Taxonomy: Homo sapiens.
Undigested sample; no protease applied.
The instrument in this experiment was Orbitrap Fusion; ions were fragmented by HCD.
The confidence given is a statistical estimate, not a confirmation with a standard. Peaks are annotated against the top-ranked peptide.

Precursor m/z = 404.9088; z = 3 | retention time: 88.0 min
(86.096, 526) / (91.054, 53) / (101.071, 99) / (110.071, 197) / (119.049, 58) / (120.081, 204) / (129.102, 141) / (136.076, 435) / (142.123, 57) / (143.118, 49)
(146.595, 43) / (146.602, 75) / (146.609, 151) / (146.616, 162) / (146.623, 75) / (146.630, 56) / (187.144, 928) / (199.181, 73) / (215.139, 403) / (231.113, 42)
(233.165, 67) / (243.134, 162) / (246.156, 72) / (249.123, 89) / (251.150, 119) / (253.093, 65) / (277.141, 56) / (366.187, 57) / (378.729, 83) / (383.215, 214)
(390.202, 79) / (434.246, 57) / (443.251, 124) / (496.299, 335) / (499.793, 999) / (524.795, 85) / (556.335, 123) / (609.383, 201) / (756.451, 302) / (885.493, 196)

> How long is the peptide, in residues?
Length: 10 residues.

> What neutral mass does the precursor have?
Evaluating 3 × (m/z − 1.00728) gives 1211.705 Da.

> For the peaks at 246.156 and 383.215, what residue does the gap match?
The spacing comes out at 137.059. That corresponds to histidine (H), residue mass 137.059.

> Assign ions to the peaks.
y2: 246.156
y3: 383.215
y4: 496.299
y5: 609.383
y6: 756.451
y6²⁺: 378.729
y7: 885.493
y7²⁺: 443.251
y8²⁺: 499.793
y9²⁺: 556.335
b2: 215.139
y3-NH3: 366.187
y7-H2O²⁺: 434.246
a2: 187.144
internal-IE: 243.134
internal-LH: 251.150
internal-IEF: 390.202
Imm-L/I: 86.096
Imm-H: 110.071
Imm-F: 120.081

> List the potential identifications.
{"TLIEFLLHRA": "confident, 99%"}

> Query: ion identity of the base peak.
Ion y8²⁺ is the peak at m/z 499.793: the last 8 residues (IEFLLHRA), charge 2+.

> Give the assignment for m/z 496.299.
m/z 496.299 corresponds to y4, i.e. the last 4 residues (LHRA), charge 1+.